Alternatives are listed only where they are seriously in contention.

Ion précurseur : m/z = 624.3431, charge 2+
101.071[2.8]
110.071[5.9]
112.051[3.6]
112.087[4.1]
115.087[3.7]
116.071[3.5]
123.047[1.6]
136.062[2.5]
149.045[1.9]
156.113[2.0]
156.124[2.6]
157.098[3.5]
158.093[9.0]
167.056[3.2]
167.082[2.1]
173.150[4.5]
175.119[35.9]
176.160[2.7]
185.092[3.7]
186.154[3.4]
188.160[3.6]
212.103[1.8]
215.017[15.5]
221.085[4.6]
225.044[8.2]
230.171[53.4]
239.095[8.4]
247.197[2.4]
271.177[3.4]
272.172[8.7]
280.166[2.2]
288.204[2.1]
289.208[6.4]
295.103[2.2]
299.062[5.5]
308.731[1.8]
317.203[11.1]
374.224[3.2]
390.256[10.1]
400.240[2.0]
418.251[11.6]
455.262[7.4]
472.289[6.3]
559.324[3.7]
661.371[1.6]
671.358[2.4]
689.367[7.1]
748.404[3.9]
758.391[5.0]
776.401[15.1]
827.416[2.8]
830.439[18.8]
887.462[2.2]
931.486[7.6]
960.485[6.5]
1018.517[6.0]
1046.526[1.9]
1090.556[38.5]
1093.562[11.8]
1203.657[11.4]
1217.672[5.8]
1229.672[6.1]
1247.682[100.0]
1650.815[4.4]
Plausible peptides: {"[+229.1629]-STPSSSPSLR": 0.99}
Monoisotopic mass: 1246.6720 Da
Precursor error: -0.3 ppm
Intensity explained: 62%
Bond coverage: 6 of 9
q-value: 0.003
Protein match: Protein Aster-A (GRAMD1A, Q96CP6)
Order not fixed by the main ion series: P3-S5, P7-S8
Fragment annotation: 112.09 (imm. R-NH3) | 158.09 (y1-NH3+) | 175.12 (y1+) | 230.17 (intact tag) | 271.18 (y2-NH3+) | 280.17 (y5++) | 288.20 (y2+) | 289.21 (a1+) | 317.20 (b1+) | 390.26 (a2+) | 400.24 (b2-H2O+) | 418.25 (b2+) | 455.26 (y4-NH3+) | 472.29 (y4+) | 559.32 (y5+) | 661.37 (a5+) | 671.36 (b5-H2O+) | 689.37 (b5+) | 748.40 (a6+) | 758.39 (b6-H2O+) | 776.40 (b6+) | 830.44 (y8+) | 931.49 (y9+) | 960.49 (b8+) | 1247.68 (p+)

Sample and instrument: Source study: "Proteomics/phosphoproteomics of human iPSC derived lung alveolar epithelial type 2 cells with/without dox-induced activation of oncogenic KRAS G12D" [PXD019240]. The sample comes from Homo sapiens. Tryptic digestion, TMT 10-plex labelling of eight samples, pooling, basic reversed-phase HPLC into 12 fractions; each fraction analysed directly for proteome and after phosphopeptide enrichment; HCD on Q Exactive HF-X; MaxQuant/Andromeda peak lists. Sample conditions: strain: iPSC line with NKX2-1 GFP and SFTPC tdTomato reporters; material: iPSC-derived alveolar epithelial type 2 cells; genotype: doxycycline-inducible KRAS G12D in AAVS1; extract: whole proteome; tmt mix: doxycycline vs vehicle. The sample was digested using trypsin. Spectrometer: Q Exactive HF-X. The software merged each recognised isotope cluster into one peak at charge 1.